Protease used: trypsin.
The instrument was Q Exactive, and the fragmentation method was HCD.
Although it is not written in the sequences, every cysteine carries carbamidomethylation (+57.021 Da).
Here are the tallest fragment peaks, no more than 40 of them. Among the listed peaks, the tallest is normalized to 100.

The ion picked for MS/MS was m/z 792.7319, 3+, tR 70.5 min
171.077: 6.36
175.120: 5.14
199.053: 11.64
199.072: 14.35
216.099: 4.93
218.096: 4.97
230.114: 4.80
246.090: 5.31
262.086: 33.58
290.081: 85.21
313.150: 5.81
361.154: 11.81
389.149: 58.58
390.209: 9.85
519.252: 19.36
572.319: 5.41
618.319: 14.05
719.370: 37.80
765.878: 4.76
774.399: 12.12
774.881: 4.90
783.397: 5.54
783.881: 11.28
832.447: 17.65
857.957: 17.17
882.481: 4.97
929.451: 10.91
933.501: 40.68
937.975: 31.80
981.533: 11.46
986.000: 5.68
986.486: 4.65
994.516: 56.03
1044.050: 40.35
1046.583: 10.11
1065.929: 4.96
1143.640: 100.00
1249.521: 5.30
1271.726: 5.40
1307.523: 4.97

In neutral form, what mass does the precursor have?
It comes to 2375.174 Da, via (m/z − 1.00728) × 3.

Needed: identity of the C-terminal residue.
It is arginine (R).

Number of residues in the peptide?
Its length is 20 residues.

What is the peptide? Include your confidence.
{"CEVLCNQSNKPITLTVEQSR": "near certain, 99%"}

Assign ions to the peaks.
175.120 [y1]; 390.209 [y3]; 519.252 [y4]; 618.319 [y5]; 719.370 [y6]; 832.447 [y7]; 933.501 [y8]; 1046.583 [y9]; 1143.640 [y10]; 572.319 [y10++]; 1271.726 [y11]; 857.957 [y15++]; 937.975 [y16++]; 994.516 [y17++]; 1044.050 [y18++]; 290.081 [b2]; 389.149 [b3]; 929.451 [b16++]; 986.000 [y17-NH3++]; 262.086 [a2]; 361.154 [a3]; 216.099 [int(QS)]